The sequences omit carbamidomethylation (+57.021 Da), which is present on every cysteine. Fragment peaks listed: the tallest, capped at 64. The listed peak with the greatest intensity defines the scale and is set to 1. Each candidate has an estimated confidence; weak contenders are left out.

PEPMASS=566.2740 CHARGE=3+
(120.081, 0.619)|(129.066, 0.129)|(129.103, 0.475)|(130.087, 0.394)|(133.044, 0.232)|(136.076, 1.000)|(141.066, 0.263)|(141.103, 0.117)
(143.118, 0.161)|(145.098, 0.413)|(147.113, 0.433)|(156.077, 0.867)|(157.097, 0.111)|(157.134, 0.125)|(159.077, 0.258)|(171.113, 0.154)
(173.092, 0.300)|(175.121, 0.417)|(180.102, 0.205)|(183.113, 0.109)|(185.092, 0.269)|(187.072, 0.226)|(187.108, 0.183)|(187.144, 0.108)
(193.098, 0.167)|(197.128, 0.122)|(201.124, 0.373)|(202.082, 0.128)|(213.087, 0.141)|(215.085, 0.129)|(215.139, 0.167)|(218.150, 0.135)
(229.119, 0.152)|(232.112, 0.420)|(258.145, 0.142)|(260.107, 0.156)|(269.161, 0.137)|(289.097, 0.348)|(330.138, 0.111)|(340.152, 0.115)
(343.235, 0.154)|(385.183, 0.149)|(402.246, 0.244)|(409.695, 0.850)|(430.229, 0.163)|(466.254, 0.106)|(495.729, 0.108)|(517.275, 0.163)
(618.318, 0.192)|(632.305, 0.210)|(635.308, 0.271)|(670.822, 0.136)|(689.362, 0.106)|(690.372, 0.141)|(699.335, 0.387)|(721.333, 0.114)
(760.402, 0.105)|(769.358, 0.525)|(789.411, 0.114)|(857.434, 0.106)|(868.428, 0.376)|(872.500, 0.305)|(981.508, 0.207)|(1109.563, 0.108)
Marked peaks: 175.12 = y1, 402.25 = y3, 517.28 = y4, 632.31 = y5, 769.36 = y6, 385.18 = y6 2+, 868.43 = y7, 981.51 = y8, 1109.56 = y9, 635.31 = y10 2+, 670.82 = y11 2+, 699.34 = y12 2+, 187.07 = b2, 159.08 = a2, 289.10 = int(GAC), 133.04 = immonium C(cam)
Candidates, best first:
1. ADLGACQLVHDDNLR | 99%
Formula: C69H113N23O25S
Mass error: +0.2 ppm
Intensity explained: 27%
Backbone bonds with an ion: 12 of 14
Protein: Luc7-like protein 3 (luc-7l3, Q8ITY5)
Position in protein: 55-69
Taxon: Caenorhabditis elegans
Stretches of unproven order: A1-D2, N13-L14

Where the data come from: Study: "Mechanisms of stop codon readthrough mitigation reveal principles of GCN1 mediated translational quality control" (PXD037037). The study covers Caenorhabditis elegans and Homo sapiens. Enzyme: trypsin. Instrument and fragmentation method: Q Exactive HF, HCD.